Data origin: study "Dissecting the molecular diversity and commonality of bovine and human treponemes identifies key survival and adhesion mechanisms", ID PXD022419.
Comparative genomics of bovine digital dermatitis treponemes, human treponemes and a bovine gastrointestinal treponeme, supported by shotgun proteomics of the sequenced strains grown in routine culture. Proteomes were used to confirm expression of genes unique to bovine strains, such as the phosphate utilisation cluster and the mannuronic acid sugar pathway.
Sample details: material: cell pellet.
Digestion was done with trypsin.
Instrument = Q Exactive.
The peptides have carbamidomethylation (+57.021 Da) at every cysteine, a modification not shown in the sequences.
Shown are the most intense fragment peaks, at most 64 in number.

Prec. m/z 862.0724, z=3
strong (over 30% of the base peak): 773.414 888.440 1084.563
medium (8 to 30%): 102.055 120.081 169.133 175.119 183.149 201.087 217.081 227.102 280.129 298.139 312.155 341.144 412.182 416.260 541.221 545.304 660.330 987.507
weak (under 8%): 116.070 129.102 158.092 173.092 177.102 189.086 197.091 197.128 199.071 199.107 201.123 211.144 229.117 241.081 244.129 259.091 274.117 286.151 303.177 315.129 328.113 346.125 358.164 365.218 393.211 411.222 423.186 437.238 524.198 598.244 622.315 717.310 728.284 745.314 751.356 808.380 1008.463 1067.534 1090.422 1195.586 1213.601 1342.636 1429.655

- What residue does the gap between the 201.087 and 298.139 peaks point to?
  Subtraction gives 97.052, which matches the residue mass of proline (P) (97.053).

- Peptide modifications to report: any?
  Modifications to report: none.

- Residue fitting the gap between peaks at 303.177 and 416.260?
  The interval measures 113.083 and matches leucine or isoleucine (L/I), residue mass 113.084.

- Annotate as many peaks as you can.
  y1+ 175.119
y2+ 303.177
y3+ 416.260
y4+ 545.304
y5+ 660.330
y6+ 773.414
y7+ 888.440
y8+ 987.507
y9+ 1084.563
y10+ 1213.601
y11+ 1342.636
b2+ 201.087
b3+ 298.139
b4+ 411.222
b7+ 751.356
b10+ 1008.463
y1-NH3+ 158.092
y2-NH3+ 286.151
y9-NH3+ 1067.534
y10-H2O+ 1195.586
y14-H2O++ 808.380
b3-H2O+ 280.129
b4-H2O+ 393.211
a1+ 102.055
a2+ 173.092
PV-CO internal 169.133
PL-CO internal 183.149
SE-CO internal 189.086
PV internal 197.128
SE-H2O internal 199.071
PE-CO internal 199.107
DI-CO internal 201.123
PL internal 211.144
SE internal 217.081
PE internal 227.102
DI internal 229.117
EE-H2O internal 241.081
EE internal 259.091
PVD internal 312.155
ENA internal 315.129
SEE-H2O internal 328.113
PEN internal 341.144
SEE internal 346.125
PENA internal 412.182
PLPE internal 437.238
PENAE internal 541.221
PENAEG internal 598.244
PLPENA internal 622.315
F immonium 120.081

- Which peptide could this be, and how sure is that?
  #1 EAPLPENAEGFSEEPVDIDELQR (confident, 99%)

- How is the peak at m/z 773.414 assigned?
  Assignment for m/z 773.414: y6+, i.e. the last 6 residues (IDELQR), charge 1+.